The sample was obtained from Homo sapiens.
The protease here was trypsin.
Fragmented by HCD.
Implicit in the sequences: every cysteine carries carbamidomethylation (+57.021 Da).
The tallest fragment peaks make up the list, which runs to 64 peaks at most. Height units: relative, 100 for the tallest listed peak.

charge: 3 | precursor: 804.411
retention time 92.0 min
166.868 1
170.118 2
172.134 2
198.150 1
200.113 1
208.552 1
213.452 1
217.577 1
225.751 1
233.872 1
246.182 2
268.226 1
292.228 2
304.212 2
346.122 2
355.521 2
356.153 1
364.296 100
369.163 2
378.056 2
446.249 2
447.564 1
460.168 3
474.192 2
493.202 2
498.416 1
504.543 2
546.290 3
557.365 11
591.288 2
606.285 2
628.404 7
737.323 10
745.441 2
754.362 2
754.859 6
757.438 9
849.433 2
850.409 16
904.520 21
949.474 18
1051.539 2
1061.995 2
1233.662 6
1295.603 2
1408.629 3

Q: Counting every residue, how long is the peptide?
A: Peptide length = 20 residues.

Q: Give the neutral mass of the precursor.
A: 2410.211 Da, the result of (m/z minus 1.00728) times 3.

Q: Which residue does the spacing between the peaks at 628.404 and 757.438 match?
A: Spacing 129.034 -> glutamate (E), residue mass 129.043.

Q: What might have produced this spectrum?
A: (+43.01)-RFVCMLVTEDNVFEAPTIVK (confident, 99%)

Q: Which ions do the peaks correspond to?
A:
904.520	y(8)
949.474	b(7)
850.409	b(6)
557.365	y(5)
737.323	b(5)
757.438	y(7)
628.404	y(6)
460.168	internal TEDN
1408.629	b(11)
346.122	internal TED
606.285	b(4)
446.249	b(3)
246.182	y(2)
754.362	b(12) 2+
369.163	b(5) 2+
200.113	b(1)

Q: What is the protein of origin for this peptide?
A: CD166 antigen (ALCAM, Q13740), residues 110 to 129.

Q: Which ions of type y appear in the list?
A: y2, y5, y6, y7 and y8.